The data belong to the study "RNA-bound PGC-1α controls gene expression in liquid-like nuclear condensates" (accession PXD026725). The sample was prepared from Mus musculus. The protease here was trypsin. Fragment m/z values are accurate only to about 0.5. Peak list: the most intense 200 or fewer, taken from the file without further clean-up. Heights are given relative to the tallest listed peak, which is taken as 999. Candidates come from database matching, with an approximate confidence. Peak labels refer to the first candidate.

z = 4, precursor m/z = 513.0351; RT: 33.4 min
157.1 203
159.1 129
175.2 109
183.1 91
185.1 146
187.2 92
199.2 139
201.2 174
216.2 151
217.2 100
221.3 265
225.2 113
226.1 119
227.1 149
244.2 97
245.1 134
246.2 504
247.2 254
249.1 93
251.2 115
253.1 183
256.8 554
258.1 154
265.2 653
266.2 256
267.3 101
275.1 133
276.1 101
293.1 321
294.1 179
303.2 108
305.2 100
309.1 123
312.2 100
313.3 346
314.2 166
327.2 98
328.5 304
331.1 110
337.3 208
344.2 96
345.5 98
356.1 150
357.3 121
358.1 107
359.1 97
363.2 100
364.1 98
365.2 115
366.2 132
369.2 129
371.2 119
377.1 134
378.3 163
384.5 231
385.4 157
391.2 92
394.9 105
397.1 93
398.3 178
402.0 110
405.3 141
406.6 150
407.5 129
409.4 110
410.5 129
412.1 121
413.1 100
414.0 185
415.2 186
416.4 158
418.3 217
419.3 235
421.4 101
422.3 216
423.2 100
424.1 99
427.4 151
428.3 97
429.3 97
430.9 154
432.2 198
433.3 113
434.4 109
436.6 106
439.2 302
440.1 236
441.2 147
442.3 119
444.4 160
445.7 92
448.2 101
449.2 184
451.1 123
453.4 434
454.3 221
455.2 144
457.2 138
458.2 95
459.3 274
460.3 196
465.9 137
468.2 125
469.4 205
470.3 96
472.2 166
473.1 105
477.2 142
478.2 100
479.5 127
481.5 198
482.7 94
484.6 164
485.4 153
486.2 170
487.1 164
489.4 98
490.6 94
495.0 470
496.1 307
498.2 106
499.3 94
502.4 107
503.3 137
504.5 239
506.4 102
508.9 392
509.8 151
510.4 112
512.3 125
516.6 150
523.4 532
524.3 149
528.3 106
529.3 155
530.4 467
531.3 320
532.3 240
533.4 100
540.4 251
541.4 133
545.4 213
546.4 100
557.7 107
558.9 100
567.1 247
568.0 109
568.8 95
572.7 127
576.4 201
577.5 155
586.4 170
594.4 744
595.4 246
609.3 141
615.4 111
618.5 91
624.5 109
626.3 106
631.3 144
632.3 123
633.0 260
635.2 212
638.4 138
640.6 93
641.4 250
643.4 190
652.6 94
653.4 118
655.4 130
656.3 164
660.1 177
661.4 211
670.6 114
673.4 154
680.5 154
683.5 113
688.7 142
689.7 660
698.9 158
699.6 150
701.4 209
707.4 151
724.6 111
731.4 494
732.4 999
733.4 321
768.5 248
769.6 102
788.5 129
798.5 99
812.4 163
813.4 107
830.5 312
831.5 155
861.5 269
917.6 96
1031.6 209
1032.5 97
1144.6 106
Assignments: 175.2 -> y(1) +R | 328.5 -> y(8)+++ | 689.7 -> y(11)++ +PWI | 412.1 -> b(3) +WPQ | 508.9 -> precursor-H2O++++
Peptide call: WPQTASPWIRVVPWGIR (90%)
Formula: C99H145N27O21
Calculated monoisotopic mass: 2048.1108 Da
Precursor error: +0.2 ppm
Intensity explained: 5%
Bonds covered: 4 of 16
Species: Mus musculus
Observed mass: 2048.111 Da